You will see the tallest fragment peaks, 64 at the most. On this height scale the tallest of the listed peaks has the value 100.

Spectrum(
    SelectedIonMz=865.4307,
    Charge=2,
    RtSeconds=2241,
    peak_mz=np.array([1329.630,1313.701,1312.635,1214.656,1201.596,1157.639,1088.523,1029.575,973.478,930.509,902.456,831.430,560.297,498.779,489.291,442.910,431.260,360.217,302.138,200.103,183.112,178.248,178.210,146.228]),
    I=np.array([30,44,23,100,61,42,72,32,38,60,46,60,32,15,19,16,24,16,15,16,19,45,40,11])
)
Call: VTEAQLDAAGVDQAWR [90%]
Molecular formula: C74H116N22O26; Mass error: +2.2 ppm; Source protein: Uncharacterized protein (I4F81_006876, A0ACC3C390); Residues: 3-18; Precursor neutral mass: 1728.847 Da; Order not shown by the fragments: V1-A4, A9-D12, Q13-R16
Identified fragments: [(560.297, "y4"), (902.456, "y8"), (973.478, "y9"), (1088.523, "y10"), (1201.596, "y11"), (1329.630, "y12"), (1312.635, "y12-NH3"), (183.112, "b2-H2O"), (200.103, "internal-AAG"), (302.138, "internal-TEA")]

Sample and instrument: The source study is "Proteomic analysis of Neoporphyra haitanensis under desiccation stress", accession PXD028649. Organism: Pyropia haitanensis. Experimental condition: material: thalli; treatment: hydrated (control). Proteolysis: trypsin. Fragmentation by HCD; spectra measured on Orbitrap Fusion Lumos.